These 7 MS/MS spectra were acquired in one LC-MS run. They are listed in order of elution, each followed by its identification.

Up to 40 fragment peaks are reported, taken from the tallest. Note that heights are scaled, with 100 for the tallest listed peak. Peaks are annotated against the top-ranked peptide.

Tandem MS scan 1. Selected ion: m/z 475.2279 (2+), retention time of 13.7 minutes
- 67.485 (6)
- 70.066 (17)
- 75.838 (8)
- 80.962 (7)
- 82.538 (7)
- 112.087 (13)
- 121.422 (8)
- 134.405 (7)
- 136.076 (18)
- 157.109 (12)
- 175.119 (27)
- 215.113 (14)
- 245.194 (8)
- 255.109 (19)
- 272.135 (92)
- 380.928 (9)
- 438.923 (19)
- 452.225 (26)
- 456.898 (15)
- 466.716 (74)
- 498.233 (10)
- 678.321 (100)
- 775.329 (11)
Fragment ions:
* 175.12 = y(1)+ +R
* 452.23 = y(4)+ +GYG
* 678.32 = y(6)+ +PE
* 272.14 = b(2)+ +RD
* 498.23 = b(4)+ +PE
* 157.11 = y(1)-H2O+
* 215.11 = y(2)-NH3+
* 255.11 = b(2)-NH3+
* 466.72 = precursor-NH3++
* 70.07 = imm. P
* 112.09 = imm. R-NH3
* 136.08 = imm. Y
Peptide: RDPEGYGR
Est. probability: 0.90
Residues the ladder does not order: R1-D2, P3-E4, G5-G7

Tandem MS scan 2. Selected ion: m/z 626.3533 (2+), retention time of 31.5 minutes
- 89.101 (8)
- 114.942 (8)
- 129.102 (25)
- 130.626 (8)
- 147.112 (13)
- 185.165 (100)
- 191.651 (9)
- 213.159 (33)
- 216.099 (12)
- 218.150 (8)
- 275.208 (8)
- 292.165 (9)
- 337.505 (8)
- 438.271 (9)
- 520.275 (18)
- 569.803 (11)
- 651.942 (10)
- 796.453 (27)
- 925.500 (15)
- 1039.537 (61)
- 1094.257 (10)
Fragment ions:
* 147.11 = y(1)+ +K
* 275.21 = y(2)+ +K
* 438.27 = y(3)+ +Y
* 796.45 = y(7)+
* 925.50 = y(8)+ +E
* 1039.54 = y(9)+ +N
* 520.28 = y(9)++
* 569.80 = y(10)++ +V
* 213.16 = b(2)+ +LV
* 129.10 = y(1)-H2O+
* 185.17 = a(2)+
* 292.17 = internal YK
Peptide: LVNEGSTIYKK
Est. probability: 0.99
Residues the ladder does not order: G5-I8

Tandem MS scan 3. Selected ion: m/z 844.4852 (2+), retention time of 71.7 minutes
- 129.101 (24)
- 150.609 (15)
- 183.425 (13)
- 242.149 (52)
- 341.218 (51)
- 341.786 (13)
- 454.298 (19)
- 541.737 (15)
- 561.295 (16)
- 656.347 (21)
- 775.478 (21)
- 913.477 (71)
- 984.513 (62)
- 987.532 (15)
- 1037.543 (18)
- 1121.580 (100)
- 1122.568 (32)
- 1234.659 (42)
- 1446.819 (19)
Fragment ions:
* 656.35 = y(7)+
* 913.48 = y(10)+ +GSI
* 984.51 = y(11)+ +A
* 1121.58 = y(12)+ +H
* 561.30 = y(12)++
* 1234.66 = y(13)+ +L
* 1446.82 = y(15)+ +VI
* 242.15 = b(2)+ +LQ
* 341.22 = b(3)+ +V
* 454.30 = b(4)+ +I
* 775.48 = b(7)+ +LHA
Peptide: LQVILHAGSIAAANGPR
Est. probability: 0.90
Residues the ladder does not order: L1-Q2, G8-I10, A11-R17

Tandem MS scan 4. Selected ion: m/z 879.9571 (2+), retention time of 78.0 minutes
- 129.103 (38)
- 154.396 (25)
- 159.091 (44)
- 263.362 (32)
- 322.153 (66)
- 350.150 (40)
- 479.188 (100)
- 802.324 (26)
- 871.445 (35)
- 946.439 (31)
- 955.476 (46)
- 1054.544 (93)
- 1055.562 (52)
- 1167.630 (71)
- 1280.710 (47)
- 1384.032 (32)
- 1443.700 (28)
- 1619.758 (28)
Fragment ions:
* 955.48 = y(8)+
* 1054.54 = y(9)+ +V
* 1167.63 = y(10)+ +I
* 1280.71 = y(11)+ +L
* 350.15 = b(2)+ +WY
* 479.19 = b(3)+ +E
* 129.10 = y(1)-H2O+
* 322.15 = a(2)+
* 871.45 = precursor-NH3++
* 159.09 = imm. W
Peptide: WYELIVEHKDELGK
Est. probability: 0.90
Residues the ladder does not order: W1-Y2, E7-K14

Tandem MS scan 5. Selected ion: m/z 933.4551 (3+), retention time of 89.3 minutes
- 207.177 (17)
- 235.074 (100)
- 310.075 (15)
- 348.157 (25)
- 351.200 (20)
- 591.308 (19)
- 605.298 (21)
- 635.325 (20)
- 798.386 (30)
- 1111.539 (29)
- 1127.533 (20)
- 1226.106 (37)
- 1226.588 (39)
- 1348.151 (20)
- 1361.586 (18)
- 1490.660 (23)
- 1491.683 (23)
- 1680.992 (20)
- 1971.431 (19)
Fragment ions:
* 351.20 = y(3)+ +FGK
* 635.33 = y(5)+ +HF
* 798.39 = y(6)+ +Y
* 1127.53 = y(9)+ +TID
* 1490.66 = y(12)+ +YAE
* 1226.11 = y(21)++
* 235.07 = b(2)+ +SM(ox)
* 348.16 = b(3)+ +L
* 605.30 = b(11)++
Peptide: SM(ox)LPEVKPSSHVYAETIDYHFFGK
Est. probability: 0.90
Residues the ladder does not order: S1-M2, P4-H11, Y13-E15, T16-D18, H20-F21, F22-K24

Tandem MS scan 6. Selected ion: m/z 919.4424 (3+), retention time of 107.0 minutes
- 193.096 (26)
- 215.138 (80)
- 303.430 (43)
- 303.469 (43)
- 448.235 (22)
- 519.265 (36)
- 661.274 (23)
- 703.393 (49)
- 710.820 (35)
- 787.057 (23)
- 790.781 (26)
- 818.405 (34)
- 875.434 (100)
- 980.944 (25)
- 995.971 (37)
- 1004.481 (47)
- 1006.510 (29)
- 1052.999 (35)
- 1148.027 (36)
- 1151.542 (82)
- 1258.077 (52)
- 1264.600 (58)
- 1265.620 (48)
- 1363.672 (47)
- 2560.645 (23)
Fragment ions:
* 448.24 = y(3)+ +IC(cam)R
* 519.27 = y(4)+ +A
* 703.39 = y(6)+ +AL
* 818.41 = y(7)+ +D
* 875.43 = y(8)+ +G
* 1004.48 = y(9)+ +E
* 1151.54 = y(10)+ +F
* 1363.67 = y(12)+ +VI
* 215.14 = a(2)+
Peptide: ELGYEC(cam)QVDNGKVIFEGDALAIC(cam)R
Est. probability: 0.90
Residues the ladder does not order: E1-K12, V13-I14, A19-L20, I22-R24

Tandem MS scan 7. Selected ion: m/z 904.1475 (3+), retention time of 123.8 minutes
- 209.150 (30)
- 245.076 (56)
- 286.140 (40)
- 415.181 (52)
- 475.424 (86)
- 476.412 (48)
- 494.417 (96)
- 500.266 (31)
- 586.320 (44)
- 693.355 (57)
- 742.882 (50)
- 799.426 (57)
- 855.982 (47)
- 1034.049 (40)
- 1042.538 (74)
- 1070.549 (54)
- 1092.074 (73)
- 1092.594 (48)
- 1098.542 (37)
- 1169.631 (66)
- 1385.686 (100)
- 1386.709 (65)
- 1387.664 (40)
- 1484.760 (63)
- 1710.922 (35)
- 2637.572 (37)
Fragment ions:
* 500.27 = y(4)+
* 1070.55 = y(9)+
* 1169.63 = y(10)+ +V
* 1385.69 = y(12)+ +SE
* 693.36 = y(12)++
* 1484.76 = y(13)+ +V
* 742.88 = y(13)++
* 799.43 = y(14)++ +L
* 1710.92 = y(15)+ +L
* 855.98 = y(15)++
* 1042.54 = y(18)++ +EMI
* 1092.07 = y(19)++ +V
* 286.14 = b(3)+ +GID
* 415.18 = b(4)+ +E
* 1034.05 = y(18)-NH3++
* 245.08 = internal DE
Peptide: GIDELVEMILLVSEVEELKANPNR
Est. probability: 0.90
Residues the ladder does not order: G1-D3, E7-I9, S13-E14, E16-A20, N21-R24

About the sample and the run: Sample origin: Bacillus atrophaeus ATCC 9372. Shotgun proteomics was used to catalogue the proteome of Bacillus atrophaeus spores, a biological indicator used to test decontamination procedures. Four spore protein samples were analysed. Sample details: strain: ATCC 9372; material: spores; extract: SDS-PAGE single band, trypsin digest. Digested with trypsin. Mass spectrometer used: Q Exactive HF.